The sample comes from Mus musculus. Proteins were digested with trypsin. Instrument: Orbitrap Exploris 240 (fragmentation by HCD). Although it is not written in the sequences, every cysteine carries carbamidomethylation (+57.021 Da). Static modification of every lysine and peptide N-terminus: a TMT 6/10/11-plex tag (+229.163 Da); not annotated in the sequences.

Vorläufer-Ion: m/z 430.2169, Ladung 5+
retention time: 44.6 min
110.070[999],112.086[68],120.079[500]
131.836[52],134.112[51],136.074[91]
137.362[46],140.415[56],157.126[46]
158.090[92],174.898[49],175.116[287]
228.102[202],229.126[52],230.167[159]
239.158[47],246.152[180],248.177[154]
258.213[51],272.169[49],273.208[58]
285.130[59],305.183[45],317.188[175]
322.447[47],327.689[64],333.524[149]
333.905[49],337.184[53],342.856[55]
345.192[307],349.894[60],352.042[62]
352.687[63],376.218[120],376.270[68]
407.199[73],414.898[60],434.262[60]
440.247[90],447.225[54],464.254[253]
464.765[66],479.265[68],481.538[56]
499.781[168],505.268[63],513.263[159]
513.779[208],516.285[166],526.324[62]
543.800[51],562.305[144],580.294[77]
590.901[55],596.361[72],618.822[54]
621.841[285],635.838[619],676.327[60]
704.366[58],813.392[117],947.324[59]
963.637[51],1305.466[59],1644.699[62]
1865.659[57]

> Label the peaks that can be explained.
y1+ = 175.116 | y2+ = 246.152 | y3+ = 317.188 | y4+ = 464.254 | b1+ = 345.192 | b4++ = 376.218 | b5++ = 440.247 | b6++ = 513.779 | b6+++ = 342.856 | b7++ = 562.305 | b8++ = 635.838 | b9++ = 704.366 | y1-NH3+ = 158.090 | y2-NH3+ = 229.126 | y4-NH3+ = 447.225 | y6-CH4SO+ = 676.327 | y7-CH4SO+ = 813.392 | b6-NH3++ = 505.268 | internal FH = 285.130 | immonium H = 110.070 | immonium R-NH3 = 112.086 | immonium F = 120.079 | intact tag = 230.167

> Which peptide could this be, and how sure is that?
DLHRQFPFHEM(ox)FAAR 0.99